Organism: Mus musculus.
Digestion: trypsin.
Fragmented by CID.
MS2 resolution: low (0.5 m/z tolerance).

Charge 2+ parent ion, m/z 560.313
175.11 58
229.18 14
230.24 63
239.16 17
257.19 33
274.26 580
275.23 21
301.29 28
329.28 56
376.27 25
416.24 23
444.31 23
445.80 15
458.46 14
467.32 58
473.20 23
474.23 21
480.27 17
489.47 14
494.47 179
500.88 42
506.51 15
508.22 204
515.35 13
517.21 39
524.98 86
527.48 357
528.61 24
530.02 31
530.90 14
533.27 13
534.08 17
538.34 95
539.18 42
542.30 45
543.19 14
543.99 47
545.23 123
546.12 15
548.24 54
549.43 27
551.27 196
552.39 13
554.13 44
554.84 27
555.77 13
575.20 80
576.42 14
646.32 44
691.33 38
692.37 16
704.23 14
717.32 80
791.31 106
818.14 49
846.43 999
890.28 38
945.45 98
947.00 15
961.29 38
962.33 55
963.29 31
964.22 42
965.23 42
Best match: [TMT6plex]-VSETAEVR
ID confidence: confident
PTMs: a TMT 6/10/11-plex tag on the N-terminus
Molecular formula: C44[13C]4H83N12[15N]O17
Calculated monoisotopic mass: 1118.6134 Da
Share of listed intensity explained: 55%
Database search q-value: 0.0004
Protein: TATA element modulatory factor (Tmf1, B9EKI3)
Location: 144-151
Order taken from the database: none
Assignments:
* 175.11 = y1
* 257.19 = y2-NH3
* 274.26 = y2
* 301.29 = a1
* 329.28 = b1
* 416.24 = b2
* 517.21 = a3
* 545.23 = b3
* 546.12 = b3 iso1
* 551.27 = parent-H2O 2+
* 575.20 = y5
* 646.32 = b4
* 717.32 = b5
* 791.31 = y7
* 846.43 = b6
* 945.45 = b7